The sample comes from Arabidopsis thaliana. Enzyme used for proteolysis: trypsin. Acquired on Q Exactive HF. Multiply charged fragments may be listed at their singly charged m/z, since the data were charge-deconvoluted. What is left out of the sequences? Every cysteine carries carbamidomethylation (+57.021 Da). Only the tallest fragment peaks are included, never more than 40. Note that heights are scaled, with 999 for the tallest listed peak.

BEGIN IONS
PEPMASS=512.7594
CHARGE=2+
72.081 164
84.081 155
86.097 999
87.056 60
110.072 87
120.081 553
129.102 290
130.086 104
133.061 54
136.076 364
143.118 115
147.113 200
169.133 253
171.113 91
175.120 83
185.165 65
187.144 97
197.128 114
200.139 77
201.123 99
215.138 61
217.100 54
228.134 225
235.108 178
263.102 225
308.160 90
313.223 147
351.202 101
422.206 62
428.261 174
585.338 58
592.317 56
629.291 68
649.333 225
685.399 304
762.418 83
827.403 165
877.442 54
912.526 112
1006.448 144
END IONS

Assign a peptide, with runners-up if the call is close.
FDLGAVM[Oxidation]QK
Estimated confidence: very high, 99%

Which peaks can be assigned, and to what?
72.081  imm(V)
84.081  imm(K-NH3)
86.097  imm(L/I)
120.081  imm(F)
129.102  y1-H2O
130.086  y1-NH3
143.118  internal LG-CO
147.113  y1
171.113  internal LG
228.134  internal GAV
235.108  a2
263.102  b2
422.206  y3
585.338  y6-CH4SO
592.317  y5
649.333  y6
762.418  y7
877.442  y8